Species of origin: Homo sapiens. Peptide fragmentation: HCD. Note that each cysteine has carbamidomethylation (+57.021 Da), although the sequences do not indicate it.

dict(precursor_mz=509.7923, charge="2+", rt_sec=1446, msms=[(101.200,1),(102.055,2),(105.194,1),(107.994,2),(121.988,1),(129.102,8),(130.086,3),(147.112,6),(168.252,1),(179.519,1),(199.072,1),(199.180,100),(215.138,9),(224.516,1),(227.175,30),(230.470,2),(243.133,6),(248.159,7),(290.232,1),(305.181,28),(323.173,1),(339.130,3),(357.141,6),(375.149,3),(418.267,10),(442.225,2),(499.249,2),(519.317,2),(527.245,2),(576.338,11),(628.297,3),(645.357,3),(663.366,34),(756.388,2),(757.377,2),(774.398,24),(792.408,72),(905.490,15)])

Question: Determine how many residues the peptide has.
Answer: Residues: 10.

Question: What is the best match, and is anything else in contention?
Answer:
1. LLESGTLGTK | high, 99%

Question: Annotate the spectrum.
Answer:
199.180: a2+
792.408: y8+
663.366: y7+
227.175: b2+
305.181: y3+
774.398: y8-H2O+
905.490: y9+
576.338: y6+
418.267: y4+
215.138: int. TL
129.102: y1-H2O+
248.159: y2+
147.112: y1+
243.133: int. LE
645.357: y7-H2O+
130.086: y1-NH3+
375.149: int. ESGT
102.055: Imm-E
519.317: y5+

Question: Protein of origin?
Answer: Ubiquitin-like modifier-activating enzyme 1 (UBA1, P22314), residues 595 to 604.

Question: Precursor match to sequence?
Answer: By calculation the m/z is 509.7926, which means an error of -0.6 ppm.

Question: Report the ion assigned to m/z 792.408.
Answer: m/z 792.408 is labelled y8+, which refers to the last 8 residues (ESGTLGTK), charge 1+.

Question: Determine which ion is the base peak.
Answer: The peak at m/z 199.180 belongs to a2+, i.e. the first 2 residues (LL), charge 1+, minus CO.